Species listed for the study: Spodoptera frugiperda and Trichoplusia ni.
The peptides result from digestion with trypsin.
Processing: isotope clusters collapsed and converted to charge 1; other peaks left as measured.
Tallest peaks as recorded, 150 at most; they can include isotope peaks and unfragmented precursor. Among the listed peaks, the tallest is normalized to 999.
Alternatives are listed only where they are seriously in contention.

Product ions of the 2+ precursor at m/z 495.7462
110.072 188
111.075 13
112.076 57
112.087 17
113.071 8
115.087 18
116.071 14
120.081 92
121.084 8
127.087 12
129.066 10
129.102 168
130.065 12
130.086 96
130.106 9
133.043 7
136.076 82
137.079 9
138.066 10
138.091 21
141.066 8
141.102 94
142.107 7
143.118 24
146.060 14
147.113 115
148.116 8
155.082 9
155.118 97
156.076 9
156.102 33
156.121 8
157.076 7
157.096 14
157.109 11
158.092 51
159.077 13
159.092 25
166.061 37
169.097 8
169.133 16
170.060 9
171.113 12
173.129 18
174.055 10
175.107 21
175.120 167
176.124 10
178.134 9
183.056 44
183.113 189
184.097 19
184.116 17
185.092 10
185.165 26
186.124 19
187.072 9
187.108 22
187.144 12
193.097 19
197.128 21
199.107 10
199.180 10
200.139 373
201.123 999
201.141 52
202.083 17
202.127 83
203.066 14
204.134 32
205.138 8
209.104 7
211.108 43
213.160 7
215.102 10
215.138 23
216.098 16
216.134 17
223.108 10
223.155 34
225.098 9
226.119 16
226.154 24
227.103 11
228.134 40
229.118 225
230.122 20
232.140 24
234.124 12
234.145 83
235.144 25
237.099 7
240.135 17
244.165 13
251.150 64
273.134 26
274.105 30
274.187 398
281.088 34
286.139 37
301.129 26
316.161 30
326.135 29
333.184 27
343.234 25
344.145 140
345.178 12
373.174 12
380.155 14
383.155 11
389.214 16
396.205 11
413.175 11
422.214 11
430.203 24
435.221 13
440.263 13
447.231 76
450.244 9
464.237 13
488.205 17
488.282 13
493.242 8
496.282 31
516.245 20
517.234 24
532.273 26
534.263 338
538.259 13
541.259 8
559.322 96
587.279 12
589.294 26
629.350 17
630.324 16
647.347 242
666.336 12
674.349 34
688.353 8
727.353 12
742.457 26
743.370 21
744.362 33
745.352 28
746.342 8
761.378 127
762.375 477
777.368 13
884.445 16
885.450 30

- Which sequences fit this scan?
  DLDLSNTGR [confident, 99%]

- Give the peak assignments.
  112.09 is imm. R-NH3 | 141.07 is int. TG-H2O | 157.11 is y1-H2O | 158.09 is y1-NH3 | 159.08 is int. TG | 175.12 is y1 | 176.12 is y1 isotope | 201.12 is a2 | 202.08 is int. SN | 202.13 is a2 isotope | 211.11 is b2-H2O | 216.10 is int. NT | 229.12 is b2 | 230.12 is b2 isotope | 232.14 is y2 | 316.16 is y3-NH3 | 326.14 is b3-H2O | 344.15 is b3 | 373.17 is y7-NH3^2 | 430.20 is y4-NH3 | 447.23 is y4 | 517.23 is y5-NH3 | 534.26 is y5 | 630.32 is y6-NH3 | 647.35 is y6 | 744.36 is y7-H2O | 745.35 is y7-NH3 | 762.38 is y7

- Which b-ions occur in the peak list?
  b2 and b3.

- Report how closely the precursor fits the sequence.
  Using the theoretical m/z of 495.7462, one obtains an error of +0.1 ppm.